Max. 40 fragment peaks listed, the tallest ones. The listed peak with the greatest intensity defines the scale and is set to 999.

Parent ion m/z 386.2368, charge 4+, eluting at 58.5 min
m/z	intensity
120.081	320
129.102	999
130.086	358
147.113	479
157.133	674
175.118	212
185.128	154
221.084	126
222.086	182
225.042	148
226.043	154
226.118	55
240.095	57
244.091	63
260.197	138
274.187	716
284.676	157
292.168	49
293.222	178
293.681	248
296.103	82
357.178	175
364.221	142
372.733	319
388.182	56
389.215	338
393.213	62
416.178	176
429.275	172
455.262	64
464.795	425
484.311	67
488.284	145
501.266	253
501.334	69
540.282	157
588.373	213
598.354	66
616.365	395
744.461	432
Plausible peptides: {"LKSDGLALKDQLIK": "99%"}
Precursor error: -0.5 ppm; Explained intensity: 49%; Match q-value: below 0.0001; Taxon: Bacillus subtilis; Precursor neutral mass: 1540.918 Da
Peaks accounted for:
120.081	320	?
129.102	999	y1-H2O
130.086	358	y1-NH3
147.113	479	y1
157.133	674	?
175.118	212	?
185.128	154	?
221.084	126	?
222.086	182	?
225.042	148	?
226.043	154	?
226.118	55	?
240.095	57	?
244.091	63	?
260.197	138	y2
274.187	716	?
284.676	157	?
292.168	49	?
293.222	178	?
293.681	248	?
296.103	82	?
357.178	175	int. DQL
364.221	142	y6-NH3²⁺
372.733	319	y6²⁺
388.182	56	int. KSDG
389.215	338	?
393.213	62	?
416.178	176	?
429.275	172	y7²⁺
455.262	64	?
464.795	425	y8²⁺
484.311	67	y4-NH3
488.284	145	?
501.266	253	b5
501.334	69	y4
540.282	157	?
588.373	213	?
598.354	66	y5-H2O
616.365	395	y5
744.461	432	y6
Probable co-eluting peptide: KYTFEVDVR (3+), giving y1 175.12, y2 274.19, b2 292.17, y3 389.22, b3 393.21, y4 488.28, b4 540.28

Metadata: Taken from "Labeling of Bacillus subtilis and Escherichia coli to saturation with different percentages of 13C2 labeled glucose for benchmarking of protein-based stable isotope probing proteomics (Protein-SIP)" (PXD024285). Organisms in this study: Escherichia coli and Bacillus subtilis subsp. subtilis 6051-HGW. Proteins were proteolysed with trypsin. MS/MS on Q Exactive Plus, fragmentation by HCD.